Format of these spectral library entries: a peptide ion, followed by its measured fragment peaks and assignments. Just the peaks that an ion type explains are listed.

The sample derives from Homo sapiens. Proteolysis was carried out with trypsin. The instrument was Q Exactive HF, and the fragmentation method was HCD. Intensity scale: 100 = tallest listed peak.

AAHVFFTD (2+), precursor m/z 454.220
120.081   100 Imm-F
110.072   75 Imm-H
280.141   45 b3
134.045   31 y1
379.209   27 b4
526.278   24 b5
235.091   20 y2
217.082   10 y2-H2O
209.103   7 internal-AH
351.214   7 a4
237.135   7 internal-HV
673.341   7 b6
115.087   7 a2
498.285   6 a5
308.170   6 internal-AHV
364.149   6 y3-H2O
116.035   6 y1-H2O
209.140   5 internal-HV-CO
262.128   5 b3-H2O
Certainty: secure, 98%